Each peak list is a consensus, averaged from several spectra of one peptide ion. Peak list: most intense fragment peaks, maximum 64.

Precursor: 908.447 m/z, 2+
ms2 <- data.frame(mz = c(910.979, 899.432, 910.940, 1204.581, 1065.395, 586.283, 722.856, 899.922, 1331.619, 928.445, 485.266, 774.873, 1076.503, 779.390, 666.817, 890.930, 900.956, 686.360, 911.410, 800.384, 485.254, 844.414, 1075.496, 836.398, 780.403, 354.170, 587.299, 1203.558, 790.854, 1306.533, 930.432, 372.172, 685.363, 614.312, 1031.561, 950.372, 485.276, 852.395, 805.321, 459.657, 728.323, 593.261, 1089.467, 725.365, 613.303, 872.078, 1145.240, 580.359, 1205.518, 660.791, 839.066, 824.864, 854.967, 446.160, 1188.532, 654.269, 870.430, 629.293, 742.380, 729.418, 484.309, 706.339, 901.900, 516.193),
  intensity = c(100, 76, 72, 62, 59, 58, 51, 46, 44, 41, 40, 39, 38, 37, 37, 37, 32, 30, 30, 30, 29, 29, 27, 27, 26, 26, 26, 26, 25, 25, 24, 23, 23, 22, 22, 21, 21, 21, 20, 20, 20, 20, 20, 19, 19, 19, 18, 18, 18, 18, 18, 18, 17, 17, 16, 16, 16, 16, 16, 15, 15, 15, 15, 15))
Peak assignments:
mz,ion
586.283,y6
685.363,y7
800.384,y8
928.445,y9
1075.496,y10
1203.558,y11
1331.619,y12
722.856,y13++
779.390,y14++
372.172,b3
485.266,b4
613.303,b5
911.410,y9-NH3
593.261,y11-H2O++
354.170,b3-H2O
870.430,b7-H2O
899.432,prec-H2O++
899.922,prec-NH3++
Sequence: EELLQQFQDVGSHGTK (confidence 0.99)
Monoisotopic mass: 1814.8799 Da; Backbone bonds with an ion: 9 of 15; Residues whose order the peaks leave open: G11-K16

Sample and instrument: Derived from Zea mays. Fragmented by CID.